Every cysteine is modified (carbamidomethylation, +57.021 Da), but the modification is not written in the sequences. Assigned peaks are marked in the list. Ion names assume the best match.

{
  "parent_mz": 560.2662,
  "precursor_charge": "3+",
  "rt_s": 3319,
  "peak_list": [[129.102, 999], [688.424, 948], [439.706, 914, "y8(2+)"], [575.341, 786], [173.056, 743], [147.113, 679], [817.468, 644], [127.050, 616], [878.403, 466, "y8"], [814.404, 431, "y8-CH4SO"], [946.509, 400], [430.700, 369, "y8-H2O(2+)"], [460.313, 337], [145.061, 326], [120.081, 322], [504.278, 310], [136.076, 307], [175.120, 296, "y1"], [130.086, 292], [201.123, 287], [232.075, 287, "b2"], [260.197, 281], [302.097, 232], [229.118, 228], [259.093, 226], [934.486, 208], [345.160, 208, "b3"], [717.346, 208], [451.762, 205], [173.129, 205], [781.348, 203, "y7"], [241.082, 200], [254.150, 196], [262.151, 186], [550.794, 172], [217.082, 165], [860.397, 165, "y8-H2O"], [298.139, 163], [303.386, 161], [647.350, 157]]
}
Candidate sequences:
1. ACLVDLEPGTM(ox)DSVR 90%
Molecular formula: C68H115N19O26S2
Calculated mass: 1677.7702 Da
Precursor error: +3.9 ppm
Backbone bonds with an ion: 5 of 14
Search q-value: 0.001
Precursor neutral mass: 1677.777 Da
Order not fixed by the main ion series: A1-C2, V4-E7, G9-V14

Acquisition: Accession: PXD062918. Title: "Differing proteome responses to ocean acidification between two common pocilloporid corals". Origin (species): Stylophora pistillata. The study asks how two pocilloporid corals, Stylophora pistillata and Pocillopora damicornis, adjust their proteomes to ocean acidification. Colonies were kept for about two months in seawater at control (~480 ppm), moderate (~940 ppm) or high (~2800 ppm) pCO2, and whole-body tissue was analysed by label-free quantitative proteomics with three or more replicates per species and treatment. Proteins were cut into peptides with trypsin. Which fragmentation method? HCD.